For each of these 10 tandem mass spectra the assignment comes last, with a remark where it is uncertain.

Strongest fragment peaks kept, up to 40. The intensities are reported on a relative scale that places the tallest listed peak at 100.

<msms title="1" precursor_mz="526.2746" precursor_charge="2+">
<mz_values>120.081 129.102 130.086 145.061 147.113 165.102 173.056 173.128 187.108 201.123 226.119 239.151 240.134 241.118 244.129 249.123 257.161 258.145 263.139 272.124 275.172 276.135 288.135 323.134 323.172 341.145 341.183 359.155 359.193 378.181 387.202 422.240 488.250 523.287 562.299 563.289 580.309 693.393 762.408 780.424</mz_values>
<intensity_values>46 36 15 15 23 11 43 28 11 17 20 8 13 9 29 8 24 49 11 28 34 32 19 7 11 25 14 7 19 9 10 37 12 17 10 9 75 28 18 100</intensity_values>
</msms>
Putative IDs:
* DGVSLGTFQK: 99%
Molecular formula: C46H74N12O16
Precursor error: +0.1 ppm
From protein: H/ACA ribonucleoprotein complex subunit 4 (LOC118278586, A0A2H1VJ55)
Position in protein: 22-31
Order taken from the database: D1-G2
Labelled peaks: F immonium at 120.081, y1-H2O+ at 129.102, y1-NH3+ at 130.086, a2+ at 145.061, y1+ at 147.113, b2+ at 173.056, internal SL-CO at 173.128, internal VS at 187.108, internal SL at 201.123, a3+ at 244.129, internal TF at 249.123, y2-H2O+ at 257.161, y2-NH3+ at 258.145, b3+ at 272.124, y2+ at 275.172, internal FQ at 276.135, b4-H2O+ at 341.145, b4+ at 359.155, internal SLGT at 359.193, y3+ at 422.240, y4+ at 523.287, y5-H2O+ at 562.299, y5+ at 580.309, y6+ at 693.393, y7-H2O+ at 762.408, y7+ at 780.424

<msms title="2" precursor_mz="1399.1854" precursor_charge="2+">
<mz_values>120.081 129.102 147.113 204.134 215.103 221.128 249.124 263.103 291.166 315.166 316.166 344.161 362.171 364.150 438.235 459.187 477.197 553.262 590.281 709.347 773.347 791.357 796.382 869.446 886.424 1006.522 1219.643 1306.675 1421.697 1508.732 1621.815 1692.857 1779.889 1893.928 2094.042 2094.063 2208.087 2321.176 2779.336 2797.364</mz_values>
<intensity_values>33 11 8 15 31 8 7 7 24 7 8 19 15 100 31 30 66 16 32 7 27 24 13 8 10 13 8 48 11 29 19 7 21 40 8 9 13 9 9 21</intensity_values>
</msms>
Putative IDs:
* [+42.0106]-ATFDLNSINSALSDSGRPISGVDFSGK: 99%
Molecular formula: C120H189N33O44
Precursor error: -0.1 ppm
Order taken from the database: A1-T2, G16-R17, P18-I19, G21-V22
Labelled peaks: F immonium at 120.081, y1-H2O+ at 129.102, y1+ at 147.113, y2+ at 204.134, b2+ at 215.103, internal TF-CO at 221.128, internal TF at 249.124, internal FD at 263.103, y3+ at 291.166, internal LNS at 315.166, b3-H2O+ at 344.161, b3+ at 362.171, internal TFD at 364.150, y4+ at 438.235, b4-H2O+ at 459.187, b4+ at 477.197, y5+ at 553.262, b5+ at 590.281, y7+ at 709.347, b7-H2O+ at 773.347, b7+ at 791.357, y8+ at 796.382, b8-H2O+ at 886.424, y10+ at 1006.522, y12+ at 1219.643, y13+ at 1306.675, y14+ at 1421.697, y15+ at 1508.732, y16+ at 1621.815, y17+ at 1692.857, y18+ at 1779.889, y19+ at 1893.928, y21+ at 2094.042, y22+ at 2208.087, y23+ at 2321.176, prec+ at 2797.364

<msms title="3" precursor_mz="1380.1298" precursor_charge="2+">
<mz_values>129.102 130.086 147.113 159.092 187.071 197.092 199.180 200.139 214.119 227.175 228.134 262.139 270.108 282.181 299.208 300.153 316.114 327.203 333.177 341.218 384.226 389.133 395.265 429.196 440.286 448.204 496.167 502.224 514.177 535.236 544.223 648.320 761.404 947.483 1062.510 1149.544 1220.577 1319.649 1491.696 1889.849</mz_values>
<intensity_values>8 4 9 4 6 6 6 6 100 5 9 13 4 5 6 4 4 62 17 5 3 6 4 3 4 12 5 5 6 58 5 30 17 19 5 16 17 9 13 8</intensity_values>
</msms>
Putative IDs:
* VNIIGEEDGPDEGDVASDWLISDADK: 50%
* VNIIGEEDGPDEGDVASDWIISDADK: 50%
Labelled peaks for the leading candidate: y1-H2O+ at 129.102, y1-NH3+ at 130.086, y1+ at 147.113, W immonium at 159.092, internal GE at 187.071, b2-NH3+ at 197.092, internal II-CO at 199.180, internal NI-CO at 200.139, b2+ at 214.119, internal II at 227.175, internal NI at 228.134, y2+ at 262.139, internal DGP at 270.108, a3+ at 299.208, internal IGE at 300.153, internal GEE at 316.114, b3+ at 327.203, y3+ at 333.177, internal NII at 341.218, internal SDAD at 389.133, internal IGEE at 429.196, b4+ at 440.286, y4+ at 448.204, internal PDEGD at 514.177, y5+ at 535.236, y6+ at 648.320, y7+ at 761.404, y8+ at 947.483, y9+ at 1062.510, y10+ at 1149.544, y11+ at 1220.577, y12+ at 1319.649, y14+ at 1491.696, y18+ at 1889.849

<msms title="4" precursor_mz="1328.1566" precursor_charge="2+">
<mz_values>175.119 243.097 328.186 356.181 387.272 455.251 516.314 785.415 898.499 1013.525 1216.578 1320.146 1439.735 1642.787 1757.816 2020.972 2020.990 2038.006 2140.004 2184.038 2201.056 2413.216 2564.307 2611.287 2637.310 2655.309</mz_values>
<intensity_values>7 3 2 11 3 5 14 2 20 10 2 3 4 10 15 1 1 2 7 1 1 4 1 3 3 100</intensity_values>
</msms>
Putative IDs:
* [+42.0106]-AEIVYPQGC[+57.0215]RPITDDLGPDELVR: 99%
Molecular formula: C115H183N31O39S
Precursor error: -0.9 ppm
Order taken from the database: A1-E2, P6-R10, P11-D14, G17-D19, L21-V22
Labelled peaks: y1+ at 175.119, b2+ at 243.097, a3+ at 328.186, b3+ at 356.181, y3+ at 387.272, b4+ at 455.251, y4+ at 516.314, y7+ at 785.415, y8+ at 898.499, y9+ at 1013.525, b10+ at 1216.578, y13+ at 1439.735, b14+ at 1642.787, b15+ at 1757.816, y18-NH3+ at 2020.972, y18+ at 2038.006, b19+ at 2140.004, y19-NH3+ at 2184.038, y19+ at 2201.056, y21+ at 2413.216, prec+ at 2655.309

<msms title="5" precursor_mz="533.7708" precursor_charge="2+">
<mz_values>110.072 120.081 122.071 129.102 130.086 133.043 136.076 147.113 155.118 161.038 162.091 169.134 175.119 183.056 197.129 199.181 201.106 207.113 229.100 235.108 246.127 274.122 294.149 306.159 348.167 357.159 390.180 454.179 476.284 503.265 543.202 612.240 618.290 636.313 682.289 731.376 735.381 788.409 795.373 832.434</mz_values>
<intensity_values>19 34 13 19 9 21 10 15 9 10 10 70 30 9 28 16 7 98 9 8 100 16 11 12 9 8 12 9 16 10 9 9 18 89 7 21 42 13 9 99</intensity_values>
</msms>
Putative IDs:
* SFPVC[+57.0215]SLTR: 99%
Molecular formula: C46H75N13O14S
Precursor error: -0.6 ppm
Order taken from the database: S1-F2, S6-T8
Labelled peaks: F immonium at 120.081, C(cam) immonium at 133.043, internal PV-CO at 169.134, y1+ at 175.119, internal PV at 197.129, a2+ at 207.113, b2+ at 235.108, internal PVC[+57.0215] at 357.159, y4+ at 476.284, y5+ at 636.313, y6+ at 735.381, y7+ at 832.434

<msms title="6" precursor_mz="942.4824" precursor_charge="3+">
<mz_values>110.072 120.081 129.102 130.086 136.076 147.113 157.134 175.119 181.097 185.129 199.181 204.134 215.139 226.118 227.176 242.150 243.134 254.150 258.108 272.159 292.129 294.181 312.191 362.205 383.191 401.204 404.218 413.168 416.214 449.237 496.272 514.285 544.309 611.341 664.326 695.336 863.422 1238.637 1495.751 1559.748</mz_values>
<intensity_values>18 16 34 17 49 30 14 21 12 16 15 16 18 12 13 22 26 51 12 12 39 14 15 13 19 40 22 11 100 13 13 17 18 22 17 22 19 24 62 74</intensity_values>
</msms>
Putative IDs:
* IQETALPTLLADPPQNM[+15.9949]IAQSQSGTGK: 90%
Molecular formula: C120H201N33O43S
Precursor error: -0.8 ppm
Order taken from the database: I1-Q2, E3-D12, P13-I18, A19-Q20, S21-Q22, G24-T25
Labelled peaks: y1-H2O+ at 129.102, y1-NH3+ at 130.086, y1+ at 147.113, y2+ at 204.134, b2+ at 242.150, internal LPT-H2O at 294.181, internal LPT at 312.191, y4+ at 362.205, y5+ at 449.237, internal PTLLAD at 611.341, y7+ at 664.326, y9+ at 863.422, y15-CH4SO+ at 1495.751, y15+ at 1559.748

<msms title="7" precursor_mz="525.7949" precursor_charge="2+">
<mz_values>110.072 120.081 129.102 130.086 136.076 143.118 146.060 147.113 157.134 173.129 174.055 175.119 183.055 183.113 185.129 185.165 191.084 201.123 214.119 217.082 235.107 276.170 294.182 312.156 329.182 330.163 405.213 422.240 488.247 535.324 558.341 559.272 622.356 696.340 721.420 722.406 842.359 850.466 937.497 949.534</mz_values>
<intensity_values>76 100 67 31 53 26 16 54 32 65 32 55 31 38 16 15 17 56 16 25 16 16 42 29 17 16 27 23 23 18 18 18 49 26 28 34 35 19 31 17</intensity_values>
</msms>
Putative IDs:
* LSEVSLQFK: 99%
Molecular formula: C48H79N11O15
Precursor error: -0.4 ppm
From protein: Glutaredoxin-3 (LOC118269998, A0A2H1WA34)
Position in protein: 65-73
Order taken from the database: none
Labelled peaks: F immonium at 120.081, y1-H2O+ at 129.102, y1-NH3+ at 130.086, y1+ at 147.113, a2+ at 173.129, b2-H2O+ at 183.113, b2+ at 201.123, internal SE at 217.082, y2-H2O+ at 276.170, y2+ at 294.182, b3-H2O+ at 312.156, internal SLQ at 329.182, b3+ at 330.163, y3-NH3+ at 405.213, y3+ at 422.240, y4+ at 535.324, y5+ at 622.356, y6+ at 721.420, y7+ at 850.466, y8+ at 937.497

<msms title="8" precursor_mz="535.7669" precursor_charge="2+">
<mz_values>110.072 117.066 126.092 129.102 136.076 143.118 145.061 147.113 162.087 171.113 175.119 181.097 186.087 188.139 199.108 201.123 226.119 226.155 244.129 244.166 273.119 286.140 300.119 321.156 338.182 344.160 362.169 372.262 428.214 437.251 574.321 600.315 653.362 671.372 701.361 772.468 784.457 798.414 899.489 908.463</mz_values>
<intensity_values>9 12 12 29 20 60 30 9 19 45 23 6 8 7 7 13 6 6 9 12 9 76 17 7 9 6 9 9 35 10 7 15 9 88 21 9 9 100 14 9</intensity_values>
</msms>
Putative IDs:
* SGQPTYVYR: 99%
Molecular formula: C48H71N13O15
Precursor error: -0.0 ppm
Order taken from the database: S1-G2
Labelled peaks: a2+ at 117.066, Y immonium at 136.076, b2+ at 145.061, y1+ at 175.119, b3+ at 273.119, y2-NH3+ at 321.156, y2+ at 338.182, internal PTY-H2O at 344.160, internal PTY at 362.169, y3+ at 437.251, y4+ at 600.315, y5+ at 701.361, y6+ at 798.414, y7-H2O+ at 908.463

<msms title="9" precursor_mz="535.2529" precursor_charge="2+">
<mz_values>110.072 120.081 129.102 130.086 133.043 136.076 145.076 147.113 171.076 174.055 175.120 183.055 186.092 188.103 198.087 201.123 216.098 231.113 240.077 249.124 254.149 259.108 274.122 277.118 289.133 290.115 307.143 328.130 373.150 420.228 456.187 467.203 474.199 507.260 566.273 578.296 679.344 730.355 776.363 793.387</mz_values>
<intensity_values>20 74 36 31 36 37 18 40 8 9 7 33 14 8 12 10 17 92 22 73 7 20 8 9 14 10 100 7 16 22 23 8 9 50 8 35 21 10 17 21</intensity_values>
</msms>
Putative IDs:
* EFNTASLC[+57.0215]K: 99%
Molecular formula: C45H72N12O16S
Precursor error: +0.2 ppm
Order taken from the database: E1-F2
Labelled peaks: F immonium at 120.081, y1-H2O+ at 129.102, y1-NH3+ at 130.086, C(cam) immonium at 133.043, y1+ at 147.113, internal NT-CO at 188.103, internal NT-H2O at 198.087, internal SL at 201.123, internal NT at 216.098, a2+ at 249.124, b2-H2O+ at 259.108, internal LC[+57.0215] at 274.122, b2+ at 277.118, y2-H2O+ at 289.133, y2-NH3+ at 290.115, y2+ at 307.143, b3-H2O+ at 373.150, y3+ at 420.228, b4-H2O+ at 474.199, y4+ at 507.260, y5+ at 578.296, y6+ at 679.344, y7-NH3+ at 776.363, y7+ at 793.387

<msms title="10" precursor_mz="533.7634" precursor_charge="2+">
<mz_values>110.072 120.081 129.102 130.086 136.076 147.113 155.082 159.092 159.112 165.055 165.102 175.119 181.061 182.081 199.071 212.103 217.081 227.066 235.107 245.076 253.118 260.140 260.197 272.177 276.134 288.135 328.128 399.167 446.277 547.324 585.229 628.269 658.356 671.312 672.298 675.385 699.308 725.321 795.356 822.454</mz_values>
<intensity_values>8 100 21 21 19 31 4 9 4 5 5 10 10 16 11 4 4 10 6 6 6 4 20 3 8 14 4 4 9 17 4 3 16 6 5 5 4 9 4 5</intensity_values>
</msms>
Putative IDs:
* EDFQTWLK: 99%
Molecular formula: C50H71N11O15
Precursor error: -0.8 ppm
Order taken from the database: E1-D2
Labelled peaks: F immonium at 120.081, y1-H2O+ at 129.102, y1-NH3+ at 130.086, y1+ at 147.113, W immonium at 159.092, a2+ at 217.081, b2-H2O+ at 227.066, b2+ at 245.076, internal TW-CO at 260.140, y2+ at 260.197, internal FQ at 276.134, internal TW at 288.135, y3+ at 446.277, y4+ at 547.324, y5-NH3+ at 658.356, y5+ at 675.385, y6+ at 822.454

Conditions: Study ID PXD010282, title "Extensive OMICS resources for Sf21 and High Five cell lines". The study's record names Spodoptera frugiperda and Trichoplusia ni. Protease used: trypsin. The software merged each recognised isotope cluster into one peak at charge 1.